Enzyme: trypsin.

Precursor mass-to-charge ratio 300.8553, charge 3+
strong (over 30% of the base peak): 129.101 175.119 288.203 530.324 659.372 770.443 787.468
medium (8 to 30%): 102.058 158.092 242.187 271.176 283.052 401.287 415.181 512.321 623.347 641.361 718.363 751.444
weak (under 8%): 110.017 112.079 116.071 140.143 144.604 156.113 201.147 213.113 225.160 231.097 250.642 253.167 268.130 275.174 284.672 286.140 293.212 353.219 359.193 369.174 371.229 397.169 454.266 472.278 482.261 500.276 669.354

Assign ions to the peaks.
144.60 -> y2^2; 158.09 -> y1-NH3; 175.12 -> y1; 201.15 -> y3^2; 225.16 -> b2-NH3; 242.19 -> b2; 250.64 -> b4^2; 271.18 -> y2-NH3; 288.20 -> y2; 353.22 -> b3-H2O; 371.23 -> b3; 401.29 -> y3; 472.28 -> a4; 482.26 -> b4-H2O; 500.28 -> b4; 512.32 -> y4-H2O; 641.36 -> y5-H2O; 659.37 -> y5; 770.44 -> y6-NH3; 787.47 -> y6

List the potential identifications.
LKEELLR
Certainty: highly likely, 85%
Competing matches: another sequence or form (less likely, 15%)

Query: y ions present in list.
y1, y2, y3, y5 and y6.

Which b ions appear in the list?
b2, b3 and b4.